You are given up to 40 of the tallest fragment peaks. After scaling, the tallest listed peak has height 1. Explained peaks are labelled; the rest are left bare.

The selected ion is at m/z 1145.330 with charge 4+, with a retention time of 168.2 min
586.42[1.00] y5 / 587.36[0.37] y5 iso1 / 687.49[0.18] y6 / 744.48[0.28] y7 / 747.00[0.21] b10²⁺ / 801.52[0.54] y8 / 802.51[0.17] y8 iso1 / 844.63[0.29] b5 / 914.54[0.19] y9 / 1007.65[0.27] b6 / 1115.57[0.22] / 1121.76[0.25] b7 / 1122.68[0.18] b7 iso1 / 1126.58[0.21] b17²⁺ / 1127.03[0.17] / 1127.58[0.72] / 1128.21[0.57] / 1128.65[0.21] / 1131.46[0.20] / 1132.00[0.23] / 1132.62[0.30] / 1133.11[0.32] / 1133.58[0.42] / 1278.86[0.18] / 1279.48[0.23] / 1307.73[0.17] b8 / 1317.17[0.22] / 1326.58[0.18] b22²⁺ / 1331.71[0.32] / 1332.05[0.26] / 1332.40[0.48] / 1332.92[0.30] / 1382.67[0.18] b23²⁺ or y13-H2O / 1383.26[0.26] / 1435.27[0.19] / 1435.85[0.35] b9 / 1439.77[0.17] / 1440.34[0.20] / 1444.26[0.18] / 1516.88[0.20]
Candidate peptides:
#1 (itraq8)-QGQIIYNWQGAQSTQDEVAASAILTAQLDEELGGTPVQSR selected as M+1 | possible, 40%
#2 (itraq8)-QGQIIYN(deam)WQGAQSTQDEVAASAILTAQLDEELGGTPVQSR | unlikely, 20%
#3 (itraq8)-QGQIIYNWQGAQSTQ(deam)DEVAASAILTAQLDEELGGTPVQSR | unlikely, 10%
#4 (itraq8)-QGQIIYNWQGAQ(deam)STQDEVAASAILTAQLDEELGGTPVQSR | unlikely, 10%
A deamidated peptide is hard to tell from a heavier isotope of the unmodified one.
Neutral mass: 4577.291 Da (M+1 peak)

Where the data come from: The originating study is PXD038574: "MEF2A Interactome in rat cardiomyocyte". Organism of origin: Rattus norvegicus. Sample conditions: strain: Sprague Dawley; material: primary neonatal cardiomyocytes; treatment: anti-Flag immunoprecipitation; medium: DMEM/F12 with 10% fetal bovine serum; mixed conditions: 3 Flag-MEF2A transfected and 3 non-transfected control IPs. The digestion used trypsin. Tandem mass spectra were obtained on Orbitrap Fusion by means of CID fragmentation. Expect fragment mass errors of up to 0.5 m/z.